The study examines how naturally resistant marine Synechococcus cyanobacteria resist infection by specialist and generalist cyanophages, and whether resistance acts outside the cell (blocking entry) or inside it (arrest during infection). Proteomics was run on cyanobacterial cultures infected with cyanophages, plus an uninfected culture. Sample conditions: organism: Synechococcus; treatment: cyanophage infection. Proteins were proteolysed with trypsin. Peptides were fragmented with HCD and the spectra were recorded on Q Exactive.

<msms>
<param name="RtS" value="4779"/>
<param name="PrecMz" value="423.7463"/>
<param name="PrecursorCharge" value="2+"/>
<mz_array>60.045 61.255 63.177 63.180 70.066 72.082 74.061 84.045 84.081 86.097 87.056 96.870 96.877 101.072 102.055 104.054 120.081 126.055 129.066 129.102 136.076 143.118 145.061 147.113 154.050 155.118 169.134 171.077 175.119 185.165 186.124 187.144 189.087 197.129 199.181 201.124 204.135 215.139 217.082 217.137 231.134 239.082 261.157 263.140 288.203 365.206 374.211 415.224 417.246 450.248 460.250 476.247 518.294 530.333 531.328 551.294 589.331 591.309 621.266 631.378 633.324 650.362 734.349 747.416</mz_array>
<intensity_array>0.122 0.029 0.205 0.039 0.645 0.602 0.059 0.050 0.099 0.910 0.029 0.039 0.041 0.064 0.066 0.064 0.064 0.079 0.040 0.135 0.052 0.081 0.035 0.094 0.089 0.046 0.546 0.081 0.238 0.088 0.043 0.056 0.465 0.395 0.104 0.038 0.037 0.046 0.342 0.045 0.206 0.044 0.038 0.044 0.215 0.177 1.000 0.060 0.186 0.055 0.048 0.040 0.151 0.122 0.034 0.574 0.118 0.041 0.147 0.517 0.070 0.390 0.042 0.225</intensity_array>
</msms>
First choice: VPVTQFR
Match probability: 0.98
PTMs: none | Molecular formula: C39H63N11O10 | Theoretical neutral mass: 845.4759 Da | Share of listed intensity explained: 47% | Order not fixed by the main ion series: Q5-F6
Identified fragments:
175.12	y1 +R
450.25	y3 +QF
551.29	y4 +T
650.36	y5 +V
747.42	y6 +P
374.21	y6^2
197.13	b2 +VP
365.21	y6-18^2
169.13	a2
201.12	int(VT)
70.07	Imm-P
72.08	Imm-V
74.06	Imm-T
84.05	Imm-Q-17
101.07	Imm-Q
120.08	Imm-F